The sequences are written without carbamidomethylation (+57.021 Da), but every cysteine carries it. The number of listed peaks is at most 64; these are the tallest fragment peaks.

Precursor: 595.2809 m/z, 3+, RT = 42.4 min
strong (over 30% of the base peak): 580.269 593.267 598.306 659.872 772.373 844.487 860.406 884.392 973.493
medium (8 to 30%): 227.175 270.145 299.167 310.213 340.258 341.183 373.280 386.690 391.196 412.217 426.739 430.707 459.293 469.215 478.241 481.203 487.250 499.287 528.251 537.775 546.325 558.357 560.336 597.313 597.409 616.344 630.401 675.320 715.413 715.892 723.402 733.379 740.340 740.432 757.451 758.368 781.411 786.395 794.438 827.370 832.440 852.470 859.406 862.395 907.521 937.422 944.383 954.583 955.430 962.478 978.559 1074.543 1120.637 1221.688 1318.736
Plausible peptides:
- SSLAAEQAAAGSFDTAMR [90%]
PTMs: none
Share of listed intensity explained: 18%
Backbone bonds with an ion: 7 of 17
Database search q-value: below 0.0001
Order not shown by the fragments: S1-A8, T15-R18
Ions assigned: b3-H2O+ (270.145), b4-H2O+ (341.183), b5-H2O+ (412.217), y9-H2O++ (469.215), y4+ (478.241), y5+ (593.267), y6+ (740.340), b8+ (758.368), y7+ (827.370), y8+ (884.392), y9-H2O+ (937.422), y9+ (955.430)
Probable co-eluting peptide: DDLSQAVLQAK [z=2] - y4+ (459.293), y5+ (558.357), y7+ (757.451), y8+ (844.487)

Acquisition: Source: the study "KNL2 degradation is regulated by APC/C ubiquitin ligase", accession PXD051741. This one is from Arabidopsis thaliana. Proteolysis: trypsin. MS used: maXis.